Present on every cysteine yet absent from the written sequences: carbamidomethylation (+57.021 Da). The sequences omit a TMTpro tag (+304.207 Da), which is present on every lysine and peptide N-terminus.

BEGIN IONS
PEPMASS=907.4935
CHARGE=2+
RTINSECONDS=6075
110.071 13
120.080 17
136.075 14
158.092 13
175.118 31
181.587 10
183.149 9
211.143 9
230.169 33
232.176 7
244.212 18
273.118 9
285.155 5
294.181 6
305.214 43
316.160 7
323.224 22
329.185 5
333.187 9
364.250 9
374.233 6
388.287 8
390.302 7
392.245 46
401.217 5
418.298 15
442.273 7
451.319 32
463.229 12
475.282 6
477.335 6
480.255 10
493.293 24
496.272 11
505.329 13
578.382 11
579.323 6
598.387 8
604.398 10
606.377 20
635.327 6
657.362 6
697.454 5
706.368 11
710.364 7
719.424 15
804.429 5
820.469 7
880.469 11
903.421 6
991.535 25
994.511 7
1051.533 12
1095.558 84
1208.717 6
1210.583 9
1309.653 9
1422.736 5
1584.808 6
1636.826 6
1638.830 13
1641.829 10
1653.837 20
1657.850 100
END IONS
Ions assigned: 175.118 [y1 +R], 333.187 [y3 +GT], 480.255 [y4 +F], 579.323 [y5 +V], 710.364 [y6 +M], 880.469 [y8 +GI], 994.511 [y9 +N], 1095.558 [y10 +T], 1210.583 [y11 +D], 1309.653 [y12 +V], 1422.736 [y13 +I], 392.245 [b1 +S], 505.329 [b2 +I], 604.398 [b3 +V], 719.424 [b4 +D], 820.469 [b5 +T], 991.535 [b7 +NG], 158.092 [y1-NH3], 316.160 [y3-NH3], 463.229 [y4-NH3], 364.250 [a1], 477.335 [a2], 273.118 [TNG internal], 285.155 [NGI internal], 120.080 [immonium F], 305.214 [whole tag]
Plausible peptides:
1. SIVDTNGIMVFGTR, probability 99%
Modified residues: only the fixed ones; Calculated monoisotopic mass: 1812.9729 Da; Precursor mass error: -0.2 ppm; Intensity explained: 45%; Backbone bonds with an ion: 12 of 13

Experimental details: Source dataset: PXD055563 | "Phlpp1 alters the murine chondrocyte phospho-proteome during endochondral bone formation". Source organism: Mus musculus. Sample conditions: material: chondrocytes; extract: total protein (unenriched); fraction: 12. The proteins had been digested by trypsin. Recorded on Orbitrap Fusion Lumos.